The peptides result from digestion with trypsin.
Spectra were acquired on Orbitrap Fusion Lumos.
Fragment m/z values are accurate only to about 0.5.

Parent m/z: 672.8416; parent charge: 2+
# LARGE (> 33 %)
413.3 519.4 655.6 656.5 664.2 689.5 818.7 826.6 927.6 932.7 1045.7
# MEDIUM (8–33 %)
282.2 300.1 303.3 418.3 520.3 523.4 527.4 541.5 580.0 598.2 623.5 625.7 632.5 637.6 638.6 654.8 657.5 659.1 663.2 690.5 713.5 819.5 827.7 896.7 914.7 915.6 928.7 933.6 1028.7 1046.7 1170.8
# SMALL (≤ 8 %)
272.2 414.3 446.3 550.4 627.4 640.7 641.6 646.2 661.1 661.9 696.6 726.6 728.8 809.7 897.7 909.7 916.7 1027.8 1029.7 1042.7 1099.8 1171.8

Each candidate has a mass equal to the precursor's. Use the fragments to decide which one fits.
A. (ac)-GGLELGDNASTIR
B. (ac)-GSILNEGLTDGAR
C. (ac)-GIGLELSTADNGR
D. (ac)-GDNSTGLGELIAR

B, i.e. (ac)-GSILNEGLTDGAR. Compare the matched b and y ions: 3 for A, 21 for B, 3 for C and 4 for D.

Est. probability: 0.99
Interpreted peaks: 303.3 = y(3); 418.3 = y(4); 519.4 = y(5); 632.5 = y(6); 689.5 = y(7); 818.7 = y(8); 932.7 = y(9); 1045.7 = y(10); 523.4 = y(10) 2+; 580.0 = y(11) 2+; 623.5 = y(12) 2+; 413.3 = b(4); 527.4 = b(5); 656.5 = b(6); 713.5 = b(7); 826.6 = b(8); 927.6 = b(9); 1042.7 = b(10); 1099.8 = b(11); 1170.8 = b(12); 915.6 = y(9)-NH3; 1028.7 = y(10)-NH3; 696.6 = b(7)-NH3; 809.7 = b(8)-NH3; 909.7 = b(9)-H2O; 272.2 = a(3); 664.2 = p-H2O 2+; 414.3 = b(4) iso1; 520.3 = y(5) iso1; 657.5 = b(6) iso1; 690.5 = y(7) iso1; 819.5 = y(8) iso1; 827.7 = b(8) iso1; 916.7 = y(9)-NH3 iso1; 928.7 = b(9) iso1; 933.6 = y(9) iso1; 1029.7 = y(10)-NH3 iso1; 1046.7 = y(10) iso1; 1171.8 = b(12) iso1